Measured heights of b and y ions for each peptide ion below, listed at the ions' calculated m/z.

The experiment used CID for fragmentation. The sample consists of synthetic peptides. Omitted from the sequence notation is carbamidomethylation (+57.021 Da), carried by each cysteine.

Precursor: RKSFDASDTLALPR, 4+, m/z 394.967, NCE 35
136.589	1	y2++
143.105	1	b2++
175.119	1	y1
193.132	3	y3++
212.115	1	b5+++
228.650	15	y4++
260.156	1	b4++
272.172	34	y2
285.192	8	y5++
285.203	8	b2
303.147	1	b8+++
317.669	1	b5++
335.716	1	y6++
336.830	10	b9+++
353.188	1	b6++
372.235	1	b3
374.524	1	b10+++
385.256	34	y3
393.229	1	y7++
396.704	1	b7++
454.217	7	b8++
456.293	100	y4
468.249	1	b13+++
472.264	1	y9++
474.253	1	y13+++
519.304	1	b4
529.777	1	y10++
561.283	53	b10++
569.377	2	y5
596.801	45	b11++
603.312	1	y11++
634.331	1	b5
653.344	1	b12++
705.368	1	b6
785.452	1	y7
792.400	1	b7
907.427	1	b8
1008.474	1	b9

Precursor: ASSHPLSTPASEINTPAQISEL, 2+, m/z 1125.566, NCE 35
348.177	1	y3
383.167	3	b4
461.261	2	y4
480.220	2	b5
583.278	1	b12++
589.319	6	y5
593.304	6	b6
639.820	1	b13++
660.356	2	y6
680.336	6	b7
747.365	2	b15++
757.409	89	y7
781.384	23	b8
795.892	1	b16++
831.410	3	b17++
858.457	27	y8
878.437	8	b9
895.439	24	b18++
949.474	14	b10
951.981	75	b19++
972.500	20	y9
995.497	23	b20++
1036.506	10	b11
1046.531	5	y20++
1060.019	38	b21++
1085.584	12	y10
1090.047	3	y21++
1165.548	21	b12
1214.626	2	y11
1278.632	46	b13
1301.658	7	y12
1372.695	1	y13
1392.675	37	b14
1469.748	29	y14
1493.723	100	b15
1570.796	5	y15
1590.776	3	b16
1657.828	3	y16
1661.813	13	b17
1770.912	1	y17
1789.871	7	b18
1867.965	6	y18
1902.956	2	b19
1989.988	1	b20

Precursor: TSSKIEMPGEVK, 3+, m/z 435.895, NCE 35
147.113	5	y1
188.116	1	y3++
189.087	19	b2
246.181	24	y2
259.153	1	b5++
265.153	73	y5++
276.119	1	b3
323.674	8	b6++
330.673	10	y6++
375.224	22	y3
389.194	26	b7++
395.194	2	y7++
404.214	4	b4
432.245	1	y4
466.231	3	b9++
517.298	4	b5
529.298	100	y5
530.753	38	b10++
559.300	98	y10++
580.287	3	b11++
602.816	51	y11++
646.341	27	b6
660.339	8	y6
777.381	28	b7
789.381	1	y7
874.434	1	b8
902.465	2	y8
931.455	1	b9
1060.498	1	b10

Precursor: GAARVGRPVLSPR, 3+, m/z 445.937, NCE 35
129.066	2	b2
175.119	5	y1
180.106	4	y3++
200.103	2	b3
228.140	1	b5++
236.648	1	y4++
272.172	4	y2
286.182	1	y5++
334.701	100	b7++
334.708	100	y6++
356.204	5	b4
359.204	12	y3
383.228	1	b8++
432.762	5	b9++
441.269	6	y8++
455.272	3	b5
472.288	28	y4
489.304	7	b10++
490.804	26	y9++
512.294	6	b6
532.820	24	b11++
568.854	1	y10++
571.356	5	y5
581.346	6	b12++
604.373	1	y11++
639.891	1	y12++
668.395	74	b7
668.409	74	y6
765.448	1	b8
824.510	1	y7
864.516	1	b9

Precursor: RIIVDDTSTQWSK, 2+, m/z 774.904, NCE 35
234.145	9	y2
270.192	2	b2
356.703	1	b6++
383.277	6	b3
407.227	3	b7++
420.224	27	y3
476.722	1	y8++
482.345	14	b4
501.267	2	b9++
548.283	7	y4
565.296	2	b10++
583.770	1	y10++
597.372	91	b5
640.312	2	y11++
649.330	13	y5
658.336	14	b11++
701.852	10	b12++
712.399	100	b6
736.362	8	y6
813.446	13	b7
837.410	78	y7
900.479	13	b8
952.437	67	y8
1001.526	18	b9
1067.464	12	y9
1129.585	87	b10
1166.532	8	y10
1279.616	5	y11
1315.664	46	b11
1392.701	6	y12
1402.696	20	b12

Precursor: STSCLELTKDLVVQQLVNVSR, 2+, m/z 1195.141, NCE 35
361.219	3	y3
436.150	1	b4
475.262	14	y4
549.234	1	b5
568.269	1	b10++
571.338	3	y10++
574.331	11	y5
674.345	4	b12++
678.276	6	b6
685.394	2	y12++
687.415	17	y6
749.441	2	y13++
787.908	2	b14++
791.360	7	b7
815.473	28	y7
856.507	11	y15++
892.408	9	b8
908.480	6	b16++
921.028	5	y16++
943.532	60	y8
977.570	8	y17++
1020.503	8	b9
1042.600	100	y9
1064.570	6	b19++
1108.086	4	b20++
1135.530	38	b10
1141.669	59	y10
1151.625	12	y20++
1248.614	16	b11
1254.753	53	y11
1347.682	27	b12
1369.780	92	y12
1446.751	15	b13
1497.875	53	y13
1574.809	9	b14
1598.922	62	y14
1702.868	7	b15
1712.006	27	y15
1815.952	6	b16
1841.049	8	y16
1915.021	13	b17
1954.133	3	y17

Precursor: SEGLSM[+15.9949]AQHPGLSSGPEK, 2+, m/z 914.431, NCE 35
274.103	1	b3
276.155	1	y2
373.208	3	y3
387.187	1	b4
430.230	5	y4
436.230	1	y9++
474.219	3	b5
479.208	1	b9++
517.262	5	y5
556.245	1	b11++
568.788	1	y11++
604.294	12	y6
604.307	12	y12++
621.255	1	b6
656.304	2	b13++
677.825	4	y13++
692.292	2	b7
717.378	2	y7
721.341	17	y14++
728.330	1	b15++
774.399	21	y8
777.883	3	y15++
806.393	28	y16++
820.351	5	b8
841.378	5	b17++
870.915	16	y17++
871.452	100	y9
957.409	34	b9
1008.511	28	y10
1054.462	1	b10
1111.484	2	b11
1136.569	5	y11
1207.607	12	y12
1224.568	10	b12
1311.600	2	b13
1354.642	4	y13
1398.632	3	b14
1441.674	7	y14
1455.653	3	b15
1554.758	1	y15
1611.780	1	y16
1681.749	1	b17

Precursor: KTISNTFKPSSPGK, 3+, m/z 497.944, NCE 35
147.113	1	y1
151.097	1	y3++
172.121	1	b3++
194.613	1	y4++
204.134	1	y2
215.637	1	b4++
230.150	1	b2
238.129	1	y5++
272.658	1	b5++
286.656	5	y6++
301.187	5	y3
323.182	1	b6++
343.234	1	b3
350.703	2	y7++
388.219	1	y4
396.716	1	b7++
424.237	1	y8++
430.266	1	b4
460.764	1	b8++
474.761	2	y9++
475.251	2	y5
509.290	1	b9++
531.783	1	y10++
544.309	1	b5
552.806	1	b10++
572.304	28	y6
575.299	8	y11++
596.322	2	b11++
631.841	34	y12++
644.848	1	b12++
645.357	2	b6
673.359	17	b13++
682.364	100	y13++
700.399	4	y7
792.425	7	b7
847.467	1	y8
920.520	1	b8
948.515	1	y9
1017.573	1	b9
1062.558	1	y10
1149.590	1	y11

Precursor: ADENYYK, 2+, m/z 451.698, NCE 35
147.113	9	y1
187.071	40	b2
294.145	1	y4++
310.176	40	y2
316.114	11	b3
358.666	7	y5++
416.180	15	y6++
430.157	14	b4
473.239	18	y3
587.282	35	y4
593.220	16	b5
716.325	100	y5
756.284	11	b6
831.352	17	y6

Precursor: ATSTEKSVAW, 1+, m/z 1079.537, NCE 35
361.172	1	b4
375.203	1	y3
462.235	2	y4
490.214	9	b5
590.330	7	y5
618.309	14	b6
705.341	24	b7
719.372	3	y6
804.410	66	b8
820.420	3	y7
875.447	100	b9
907.452	4	y8
1008.500	1	y9

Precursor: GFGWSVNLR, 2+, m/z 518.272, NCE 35
175.119	2	y1
205.097	12	b2
251.161	1	y4++
262.119	6	b3
288.203	4	y2
294.677	1	y5++
387.716	6	y6++
402.246	18	y3
416.227	11	y7++
448.198	41	b4
489.761	3	y8++
501.314	22	y4
535.230	7	b5
588.346	100	y5
634.298	7	b6
748.341	2	b7
774.426	15	y6
831.447	57	y7
861.425	3	b8

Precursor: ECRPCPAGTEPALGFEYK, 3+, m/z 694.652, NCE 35
220.113	1	y3++
223.594	1	b3++
272.121	1	b4++
290.081	1	b2
310.176	4	y2
322.158	1	y5++
352.136	1	b5++
400.663	2	b6++
414.219	1	y7++
436.181	6	b7++
439.219	3	y3
446.182	2	b3
462.745	34	y8++
464.692	3	b8++
515.216	7	b9++
527.266	3	y9++
543.234	1	b4
577.790	3	y10++
579.737	40	b10++
586.287	5	y4
606.301	4	y11++
628.263	2	b11++
643.309	20	y5
663.782	10	b12++
703.265	4	b5
720.324	15	b13++
748.835	2	b14++
756.393	9	y6
770.361	2	y14++
800.318	2	b6
818.887	3	y15++
822.369	4	b15++
827.430	6	y7
871.355	6	b7
886.890	3	b16++
896.938	2	y16++
924.483	100	y8
928.376	7	b8
968.422	5	b17++
976.953	3	y17++
1029.424	3	b9
1053.525	7	y9
1154.573	2	y10
1158.467	14	b10
1211.594	5	y11
1255.519	1	b11
1282.631	1	y12
1326.557	1	b12
1379.684	1	y13